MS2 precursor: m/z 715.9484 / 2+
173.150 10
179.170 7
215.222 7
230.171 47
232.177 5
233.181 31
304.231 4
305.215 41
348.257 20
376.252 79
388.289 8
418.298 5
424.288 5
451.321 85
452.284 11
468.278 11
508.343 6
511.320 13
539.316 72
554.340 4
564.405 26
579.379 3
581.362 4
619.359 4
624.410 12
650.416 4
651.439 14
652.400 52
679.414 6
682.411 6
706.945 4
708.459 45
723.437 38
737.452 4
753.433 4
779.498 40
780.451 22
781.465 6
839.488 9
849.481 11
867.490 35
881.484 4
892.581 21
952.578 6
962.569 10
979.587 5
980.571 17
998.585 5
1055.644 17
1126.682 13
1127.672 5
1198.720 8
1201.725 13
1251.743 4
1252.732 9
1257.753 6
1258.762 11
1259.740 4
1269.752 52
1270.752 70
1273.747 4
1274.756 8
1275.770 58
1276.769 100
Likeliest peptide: [+304.2071]-AYLAGSIK[+304.2071] - 99%
Calculated monoisotopic mass: 1429.8790 Da
Precursor error: +2.3 ppm
Share of listed intensity explained: 52%
Bonds covered: 7 of 7
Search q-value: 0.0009
From protein: DENN domain-containing protein 10 (DENND10, Q8TCE6)
Residues: 153-160
Taxon: Homo sapiens
Measured neutral mass: 1429.882 Da
Order not fixed by the main ion series: none
Fragment ions:
- y_1+, 451.321
- b_1+, 376.252
- b_2+, 539.316
- b_3+, 652.400
- y_4+, 708.459
- intact tag, 305.215
- y_5+, 779.498
- b_4+, 723.437
- b_6+, 867.490
- y_2+, 564.405
- y_6+, 892.581
- a_1+, 348.257
- y_7+, 1055.644
- b_7+, 980.571
- y_3+, 651.439
- a_2+, 511.320
- a_3+, 624.410
- b_6-H2O+, 849.481
- b_7-H2O+, 962.569
- a_7+, 952.578
- p-H2O++, 706.945

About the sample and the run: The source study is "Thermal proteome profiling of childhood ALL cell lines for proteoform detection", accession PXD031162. Taxon: Homo sapiens. Recorded for this sample: material: cells; health: childhood B cell precursor acute lymphoblastic leukemia; extract: soluble protein after heat treatment; fraction: 56. The proteins had been digested by trypsin. The mass spectrometer used was Q Exactive HF, with HCD as the fragmentation method.